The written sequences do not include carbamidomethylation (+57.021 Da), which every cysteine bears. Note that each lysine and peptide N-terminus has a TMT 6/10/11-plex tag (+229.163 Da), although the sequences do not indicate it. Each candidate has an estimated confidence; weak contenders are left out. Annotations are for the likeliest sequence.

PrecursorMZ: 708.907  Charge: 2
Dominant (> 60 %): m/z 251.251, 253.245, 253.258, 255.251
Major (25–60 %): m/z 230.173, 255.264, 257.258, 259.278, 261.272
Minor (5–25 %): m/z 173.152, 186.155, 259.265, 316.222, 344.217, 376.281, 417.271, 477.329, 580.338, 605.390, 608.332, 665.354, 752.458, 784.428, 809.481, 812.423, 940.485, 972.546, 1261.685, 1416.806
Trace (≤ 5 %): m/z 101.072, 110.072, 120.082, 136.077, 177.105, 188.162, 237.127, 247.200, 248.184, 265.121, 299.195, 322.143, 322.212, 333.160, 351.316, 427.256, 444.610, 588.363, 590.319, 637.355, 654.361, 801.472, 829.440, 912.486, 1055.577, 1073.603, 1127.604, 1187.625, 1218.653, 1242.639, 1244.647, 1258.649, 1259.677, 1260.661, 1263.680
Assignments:
* 376.281 = y1 +K
* 477.329 = y2 +T
* 605.390 = y3 +Q
* 752.458 = y4 +F
* 809.481 = y5 +G
* 972.546 = y6 +Y
* 1073.603 = y7 +T
* 344.217 = b1 +N
* 608.332 = b3 +TY
* 665.354 = b4 +G
* 812.423 = b5 +F
* 940.485 = b6 +Q
* 588.363 = y3-NH3
* 1055.577 = y7-H2O
* 427.256 = b2-H2O
* 590.319 = b3-H2O
* 316.222 = a1
* 417.271 = a2
* 580.338 = a3
* 637.355 = a4
* 784.428 = a5
* 912.486 = a6
* 1416.806 = parent
* 101.072 = Imm-Q
* 120.082 = Imm-F
* 136.077 = Imm-Y
* 230.173 = cleaved tag
Leading candidate: NTYGFQTK (prob. 90%)
Modified residues: only the fixed ones | Bond coverage: 7 of 7 | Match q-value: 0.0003 | Measured neutral mass: 1415.799 Da

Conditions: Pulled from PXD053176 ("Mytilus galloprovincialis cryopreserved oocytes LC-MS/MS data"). Sample organism: Mytilus galloprovincialis. Sample details: material: oocytes; multiplexed conditions: seawater control, DMSO 1.5 M, ethylene glycol 1.5 M, each cryoprotectant with flash freezing or monitored slow freezing; fraction: 8. Digestion was done with trypsin. Note that the instrument was LTQ Orbitrap Elite.